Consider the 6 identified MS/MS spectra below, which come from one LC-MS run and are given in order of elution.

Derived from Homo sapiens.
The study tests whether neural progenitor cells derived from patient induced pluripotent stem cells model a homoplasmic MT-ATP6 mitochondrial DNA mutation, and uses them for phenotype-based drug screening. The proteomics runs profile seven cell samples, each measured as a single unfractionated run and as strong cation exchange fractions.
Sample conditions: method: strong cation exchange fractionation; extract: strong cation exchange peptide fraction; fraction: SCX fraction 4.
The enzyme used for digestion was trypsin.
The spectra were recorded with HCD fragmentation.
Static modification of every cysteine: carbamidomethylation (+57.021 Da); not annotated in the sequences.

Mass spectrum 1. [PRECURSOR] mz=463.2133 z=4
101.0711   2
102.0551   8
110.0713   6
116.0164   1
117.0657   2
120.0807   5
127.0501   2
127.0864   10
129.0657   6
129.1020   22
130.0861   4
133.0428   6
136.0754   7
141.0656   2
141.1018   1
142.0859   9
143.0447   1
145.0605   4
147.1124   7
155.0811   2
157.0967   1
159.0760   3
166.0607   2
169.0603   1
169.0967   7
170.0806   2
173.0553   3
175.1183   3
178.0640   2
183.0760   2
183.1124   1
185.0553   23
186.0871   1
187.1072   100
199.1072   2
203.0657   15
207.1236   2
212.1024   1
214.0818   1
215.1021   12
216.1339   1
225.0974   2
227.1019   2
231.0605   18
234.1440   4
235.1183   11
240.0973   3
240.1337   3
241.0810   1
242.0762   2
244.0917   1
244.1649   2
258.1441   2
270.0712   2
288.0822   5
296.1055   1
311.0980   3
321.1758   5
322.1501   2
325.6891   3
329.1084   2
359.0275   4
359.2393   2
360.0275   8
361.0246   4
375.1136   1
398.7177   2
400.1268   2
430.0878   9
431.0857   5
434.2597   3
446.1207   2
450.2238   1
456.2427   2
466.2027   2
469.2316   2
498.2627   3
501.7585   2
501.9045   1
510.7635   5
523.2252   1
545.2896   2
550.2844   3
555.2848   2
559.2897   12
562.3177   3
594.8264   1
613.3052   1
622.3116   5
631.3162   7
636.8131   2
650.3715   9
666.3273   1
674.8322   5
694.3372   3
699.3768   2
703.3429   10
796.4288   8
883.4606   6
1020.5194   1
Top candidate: DVDDGSGSPHSPHQLSSK
P(correct): 0.99
Assignments:
y1 147.1124
y2 234.1440
y3 321.1758
y4 434.2597
y5 562.3177
y6 699.3768
y7 796.4288
y7^2 398.7177
y8 883.4606
y9 1020.5194
y9^2 510.7635
y10^2 559.2897
y12^2 631.3162
y13^2 674.8322
y13^3 450.2238
y14^2 703.3429
y14^3 469.2316
b2 215.1021
y1-H2O 129.1020
y1-NH3 130.0861
y2-H2O 216.1339
y5-NH3 545.2896
y9-H2O^2 501.7585
y10-H2O^2 550.2844
y12-H2O^2 622.3116
y14-H2O^2 694.3372
a2 187.1072
internal GS-CO 117.0657
internal GS-H2O 127.0501
internal GS 145.0605
internal DG 173.0553
internal DD-CO 203.0657
internal PH-CO 207.1236
internal HS 225.0974
internal DD 231.0605
internal PH 235.1183
internal DDG 288.0822
internal SPH 322.1501
internal DDGS 375.1136
Q immonium 101.0711
H immonium 110.0713

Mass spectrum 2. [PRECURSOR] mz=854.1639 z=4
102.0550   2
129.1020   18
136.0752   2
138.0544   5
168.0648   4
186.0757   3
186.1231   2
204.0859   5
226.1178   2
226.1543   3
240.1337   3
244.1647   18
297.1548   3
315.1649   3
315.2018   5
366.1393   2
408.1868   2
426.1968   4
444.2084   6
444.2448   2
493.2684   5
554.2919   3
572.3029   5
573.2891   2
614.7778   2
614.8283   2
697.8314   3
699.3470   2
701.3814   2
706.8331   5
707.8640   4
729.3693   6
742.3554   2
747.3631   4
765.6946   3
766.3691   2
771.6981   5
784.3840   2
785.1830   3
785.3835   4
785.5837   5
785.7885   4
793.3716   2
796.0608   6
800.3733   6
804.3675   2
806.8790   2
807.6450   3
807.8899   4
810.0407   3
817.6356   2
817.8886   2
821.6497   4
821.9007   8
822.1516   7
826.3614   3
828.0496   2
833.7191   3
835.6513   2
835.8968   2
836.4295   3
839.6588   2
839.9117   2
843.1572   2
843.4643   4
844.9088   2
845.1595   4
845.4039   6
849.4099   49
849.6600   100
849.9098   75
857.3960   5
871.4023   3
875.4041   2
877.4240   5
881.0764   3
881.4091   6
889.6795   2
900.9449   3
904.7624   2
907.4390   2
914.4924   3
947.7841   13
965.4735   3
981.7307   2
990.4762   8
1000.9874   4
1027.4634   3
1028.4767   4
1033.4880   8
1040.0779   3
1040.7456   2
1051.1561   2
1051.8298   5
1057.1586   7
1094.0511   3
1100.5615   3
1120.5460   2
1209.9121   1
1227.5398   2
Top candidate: EGKEKPDQDAEGKAEEKEGEKDAAAAKEEAPK via the M+1 peak
P(correct): 0.90
Assignments:
y2 244.1647
y3 315.2018
y4 444.2448
y5 573.2891
y6 701.3814
y8 843.4643
y9 914.4924
y10^2 493.2684
y11 1100.5615
y12^2 614.8283
y14^2 707.8640
y16^2 836.4295
y17^2 900.9449
y18^2 965.4735
y19^2 1000.9874
y21^3 729.3693
y23^3 796.0608
y27^3 947.7841
y31^4 821.6497
b3 315.1649
b4 444.2084
b5 572.3029
b7 784.3840
b9 1027.4634
b11 1227.5398
b13^2 706.8331
b14^2 742.3554
b15^2 806.8790
b16^2 871.4023
b19^2 1028.4767
b21^3 771.6981
b22^3 810.0407
b23^3 833.7191
b24^3 857.3960
b25^3 881.0764
b26^3 904.7624
b28^3 990.4762
b29^3 1033.4880
b30^3 1057.1586
y1-H2O 129.1020
y2-H2O 226.1543
y14-NH3^2 699.3470
b3-H2O 297.1548
b4-H2O 426.1968
b5-H2O 554.2919
b7-H2O 766.3691
b13-H2O^2 697.8314
a1 102.0550
precursor-H2O^4 849.4099
precursor-NH3^4 849.6600
internal GK 186.1231
b7 iso1 785.3835
y31^4 iso1 821.9007
y31^4 iso2 822.1516
precursor-NH3^4 iso1 849.9098
b25^3 iso1 881.4091

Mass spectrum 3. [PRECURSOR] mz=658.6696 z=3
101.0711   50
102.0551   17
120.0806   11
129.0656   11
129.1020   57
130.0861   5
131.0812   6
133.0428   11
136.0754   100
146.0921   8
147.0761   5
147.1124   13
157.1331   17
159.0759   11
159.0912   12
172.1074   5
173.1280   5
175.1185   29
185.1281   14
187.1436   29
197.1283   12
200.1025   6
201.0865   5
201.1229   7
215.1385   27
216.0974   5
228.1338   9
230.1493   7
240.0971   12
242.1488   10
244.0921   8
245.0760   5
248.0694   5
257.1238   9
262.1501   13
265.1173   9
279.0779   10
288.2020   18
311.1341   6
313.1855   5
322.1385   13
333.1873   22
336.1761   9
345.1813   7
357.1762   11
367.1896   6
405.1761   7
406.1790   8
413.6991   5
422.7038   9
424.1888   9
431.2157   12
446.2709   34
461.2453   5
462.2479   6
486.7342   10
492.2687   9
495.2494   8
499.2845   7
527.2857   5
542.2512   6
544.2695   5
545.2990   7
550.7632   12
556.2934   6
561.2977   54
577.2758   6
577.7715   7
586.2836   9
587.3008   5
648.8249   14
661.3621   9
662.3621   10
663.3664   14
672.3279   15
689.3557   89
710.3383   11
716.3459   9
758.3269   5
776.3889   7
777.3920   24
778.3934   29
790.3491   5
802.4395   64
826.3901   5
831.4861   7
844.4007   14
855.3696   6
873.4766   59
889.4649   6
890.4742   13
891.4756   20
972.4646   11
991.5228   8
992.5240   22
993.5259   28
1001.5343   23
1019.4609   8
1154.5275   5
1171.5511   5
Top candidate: LTKEDEQQQALQDIASR via the M+1 peak
P(correct): 0.90
Assignments:
y1 175.1185
y2 262.1501
y3 333.1873
y4 446.2709
y5 561.2977
y6 689.3557
y6^2 345.1813
y7 802.4395
y8 873.4766
y9 1001.5343
b2 215.1385
b5 587.3008
b6 716.3459
b7 844.4007
b7^2 422.7038
b8 972.4646
b8^2 486.7342
b9^2 550.7632
b10 1171.5511
b10^2 586.2836
y5-NH3 544.2695
y6-NH3 672.3279
y6-H2O^2 336.1761
y9-H2O^2 492.2687
y10-H2O^2 556.2934
b2-H2O 197.1283
b7-H2O 826.3901
b7-H2O^2 413.6991
b9-NH3^2 542.2512
b10-NH3 1154.5275
b10-H2O^2 577.2758
b10-NH3^2 577.7715
a2 187.1436
internal AS-CO 131.0812
internal AL-CO 157.1331
internal AS 159.0759
internal QA-CO 172.1074
internal AL 185.1281
internal QA 200.1025
internal QD-CO 216.0974
internal TK 230.1493
internal LQ 242.1488
internal QD 244.0921
internal ED 245.0760
internal QQ 257.1238
internal QAL 313.1855
internal LQD 357.1762
Q immonium 101.0711
E immonium 102.0551

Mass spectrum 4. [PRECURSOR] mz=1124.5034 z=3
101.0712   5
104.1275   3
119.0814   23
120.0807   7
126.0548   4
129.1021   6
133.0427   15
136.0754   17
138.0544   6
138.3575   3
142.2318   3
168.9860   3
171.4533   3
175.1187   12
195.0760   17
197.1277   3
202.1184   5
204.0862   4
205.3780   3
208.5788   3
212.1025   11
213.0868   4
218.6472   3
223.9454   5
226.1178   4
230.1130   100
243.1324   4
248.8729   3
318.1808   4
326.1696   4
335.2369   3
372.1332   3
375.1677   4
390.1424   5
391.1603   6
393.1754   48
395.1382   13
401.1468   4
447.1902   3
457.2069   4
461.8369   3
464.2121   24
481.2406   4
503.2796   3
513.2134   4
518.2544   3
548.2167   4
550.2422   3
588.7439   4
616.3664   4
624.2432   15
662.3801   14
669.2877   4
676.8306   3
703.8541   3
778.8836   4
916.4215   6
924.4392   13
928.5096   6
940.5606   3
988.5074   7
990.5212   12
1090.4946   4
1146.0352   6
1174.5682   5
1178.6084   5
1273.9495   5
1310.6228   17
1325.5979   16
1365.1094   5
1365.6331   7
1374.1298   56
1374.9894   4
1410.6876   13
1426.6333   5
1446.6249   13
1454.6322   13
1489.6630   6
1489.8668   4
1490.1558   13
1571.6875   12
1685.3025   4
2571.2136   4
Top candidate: TQYACPPFDLTECSFKDGAGNSFDLSSLSR via the M+1 peak
P(correct): 0.90
Assignments:
y1 175.1187
y6 662.3801
y13 1310.6228
y21^2 1146.0352
y24^2 1325.5979
y25^2 1374.1298
y27^2 1489.6630
b2 230.1130
b3 393.1754
b4 464.2121
b5 624.2432
b2-H2O 212.1025
b2-NH3 213.0868
b3-H2O 375.1677
b4-NH3 447.1902
a2 202.1184
internal YAC 395.1382
internal PPFD 457.2069
Q immonium 101.0712
F immonium 120.0807
C(cam) immonium 133.0427
Y immonium 136.0754
y27^2 iso1 1490.1558

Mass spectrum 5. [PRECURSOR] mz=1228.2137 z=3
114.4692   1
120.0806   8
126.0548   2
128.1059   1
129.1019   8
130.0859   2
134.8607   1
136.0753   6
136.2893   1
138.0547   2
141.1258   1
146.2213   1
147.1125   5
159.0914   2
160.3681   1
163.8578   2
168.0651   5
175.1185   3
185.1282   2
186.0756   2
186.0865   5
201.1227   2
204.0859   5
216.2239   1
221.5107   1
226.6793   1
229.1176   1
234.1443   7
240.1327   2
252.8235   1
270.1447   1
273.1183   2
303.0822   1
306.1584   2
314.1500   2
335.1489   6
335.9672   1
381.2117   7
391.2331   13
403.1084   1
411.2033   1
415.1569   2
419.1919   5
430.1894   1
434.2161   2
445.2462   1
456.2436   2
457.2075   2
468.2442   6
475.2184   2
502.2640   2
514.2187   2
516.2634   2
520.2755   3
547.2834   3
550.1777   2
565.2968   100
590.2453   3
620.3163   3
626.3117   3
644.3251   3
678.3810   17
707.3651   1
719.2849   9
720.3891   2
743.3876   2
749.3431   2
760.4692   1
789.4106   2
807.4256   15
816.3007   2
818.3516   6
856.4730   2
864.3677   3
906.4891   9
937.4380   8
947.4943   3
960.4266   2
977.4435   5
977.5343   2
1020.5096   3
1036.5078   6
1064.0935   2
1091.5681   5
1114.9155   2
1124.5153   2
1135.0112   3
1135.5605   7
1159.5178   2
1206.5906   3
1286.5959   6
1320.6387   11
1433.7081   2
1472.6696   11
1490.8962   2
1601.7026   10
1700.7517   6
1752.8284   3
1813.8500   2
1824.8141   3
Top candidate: VEKDYNDLFDGDDMSNAGDFLNDNAVEIPSFSK via the M+1 peak
P(correct): 0.90
Assignments:
y1 147.1125
y2 234.1443
y3 381.2117
y4 468.2442
y5 565.2968
y6 678.3810
y7 807.4256
y8 906.4891
y9 977.5343
y10 1091.5681
y11 1206.5906
y12 1320.6387
y13 1433.7081
y16 1752.8284
b2 229.1176
b6 749.3431
b7 864.3677
b8 977.4435
b9 1124.5153
y1-H2O 129.1019
y1-NH3 130.0859
y5-H2O 547.2834
y7-H2O 789.4106
b8-NH3 960.4266
a2 201.1227
internal NA 186.0865
internal SNA 273.1183
internal DGDD 403.1084
internal NDNA 415.1569
internal PSFS 419.1919
internal IPSF 445.2462
F immonium 120.0806
Y immonium 136.0753

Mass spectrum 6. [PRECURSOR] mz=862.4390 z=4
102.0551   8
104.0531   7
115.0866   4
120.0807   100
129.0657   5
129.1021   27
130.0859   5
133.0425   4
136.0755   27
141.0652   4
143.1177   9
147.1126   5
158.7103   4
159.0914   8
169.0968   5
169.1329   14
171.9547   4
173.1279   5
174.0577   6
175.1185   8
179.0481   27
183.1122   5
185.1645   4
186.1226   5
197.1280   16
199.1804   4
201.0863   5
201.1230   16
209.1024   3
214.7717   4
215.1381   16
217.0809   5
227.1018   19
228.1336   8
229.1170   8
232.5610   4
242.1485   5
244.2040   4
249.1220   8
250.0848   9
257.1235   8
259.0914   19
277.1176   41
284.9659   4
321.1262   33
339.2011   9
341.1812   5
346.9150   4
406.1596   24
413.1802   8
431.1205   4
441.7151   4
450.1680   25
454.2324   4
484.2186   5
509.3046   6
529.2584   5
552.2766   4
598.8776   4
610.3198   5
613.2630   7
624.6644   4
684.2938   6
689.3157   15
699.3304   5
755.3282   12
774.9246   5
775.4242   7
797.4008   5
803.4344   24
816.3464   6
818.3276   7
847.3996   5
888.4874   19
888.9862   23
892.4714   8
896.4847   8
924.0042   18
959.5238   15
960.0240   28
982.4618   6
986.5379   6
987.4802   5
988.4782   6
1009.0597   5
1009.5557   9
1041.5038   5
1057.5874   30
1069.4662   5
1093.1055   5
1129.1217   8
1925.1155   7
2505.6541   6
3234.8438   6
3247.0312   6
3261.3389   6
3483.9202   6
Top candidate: [+42.0106]-MFEEPEWAEAAPVAAGLGPVISRPPPAASSQNK
P(correct): 0.90
Assignments:
y1 147.1126
y15^2 774.9246
y16^2 803.4344
y18^2 888.4874
y19^2 924.0042
y20^2 959.5238
y21^2 1009.0597
y22^2 1057.5874
y23^2 1093.1055
b1 174.0577
b2 321.1262
b3 450.1680
y1-H2O 129.1021
y1-NH3 130.0859
y9-NH3^2 441.7151
internal GLG 228.1336
internal VAA 242.1485
internal AAPV 339.2011
internal FEE 406.1596
internal PEW 413.1802
internal PEWA 484.2186
internal PVAAGL 509.3046
internal PEWAE 613.2630
internal PEWAEA 684.2938
E immonium 102.0551
M immonium 104.0531
F immonium 120.0807
W immonium 159.0914
y15^2 iso1 775.4242
y18^2 iso1 888.9862
y20^2 iso1 960.0240
y21^2 iso1 1009.5557